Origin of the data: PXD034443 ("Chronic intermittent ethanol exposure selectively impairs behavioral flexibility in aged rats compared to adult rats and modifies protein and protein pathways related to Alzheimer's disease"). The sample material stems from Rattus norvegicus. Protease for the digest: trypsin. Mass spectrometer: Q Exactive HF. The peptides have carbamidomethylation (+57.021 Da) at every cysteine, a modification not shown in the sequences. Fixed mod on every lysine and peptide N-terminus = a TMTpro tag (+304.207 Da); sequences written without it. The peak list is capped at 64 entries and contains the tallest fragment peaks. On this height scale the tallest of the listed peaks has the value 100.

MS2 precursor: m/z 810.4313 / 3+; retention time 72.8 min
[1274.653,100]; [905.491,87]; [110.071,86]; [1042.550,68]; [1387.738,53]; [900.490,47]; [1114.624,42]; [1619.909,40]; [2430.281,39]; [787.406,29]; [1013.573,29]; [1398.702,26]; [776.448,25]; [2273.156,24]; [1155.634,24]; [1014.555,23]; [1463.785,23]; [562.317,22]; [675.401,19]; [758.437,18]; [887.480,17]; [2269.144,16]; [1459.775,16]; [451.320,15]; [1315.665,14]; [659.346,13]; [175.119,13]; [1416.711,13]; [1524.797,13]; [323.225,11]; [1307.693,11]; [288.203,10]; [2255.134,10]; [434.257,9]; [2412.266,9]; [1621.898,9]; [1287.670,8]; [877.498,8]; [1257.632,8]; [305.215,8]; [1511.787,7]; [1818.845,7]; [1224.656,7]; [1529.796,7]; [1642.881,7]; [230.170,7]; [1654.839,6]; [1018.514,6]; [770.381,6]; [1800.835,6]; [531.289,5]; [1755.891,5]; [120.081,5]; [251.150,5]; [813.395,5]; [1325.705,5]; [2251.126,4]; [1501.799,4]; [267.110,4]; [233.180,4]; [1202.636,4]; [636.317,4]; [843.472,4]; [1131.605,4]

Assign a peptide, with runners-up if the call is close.
EQLTEHLCTIIQQNELR
P(correct): 99%
Runners-up: -

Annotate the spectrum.
Imm-H 110.071
y1 175.119
internal HL 251.150
internal EH 267.110
y2 288.203
intact tag 305.215
b1 434.257
y4 531.289
b2 562.317
y5 659.346
b3 675.401
b4-18 758.437
y6-17 770.381
b4 776.448
y6 787.406
a5 877.498
b5-18 887.480
y7 900.490
b5 905.491
y8 1013.573
a6 1014.555
b6 1042.550
y9 1114.624
b7 1155.634
y10-17 1257.632
y10 1274.653
a8 1287.670
b8 1315.665
y11 1387.738
b9-18 1398.702
b9 1416.711
a10 1501.799
b10-18 1511.787
y12 1524.797
b10 1529.796
b11 1642.881

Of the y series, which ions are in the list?
y1, y2, y4, y5, y6, y7, y8, y9, y10, y11 and y12.

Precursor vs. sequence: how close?
Using the theoretical m/z of 810.4308, one obtains an error of +0.6 ppm.

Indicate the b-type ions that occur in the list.
b1, b2, b3, b4, b5, b6, b7, b8, b9, b10 and b11.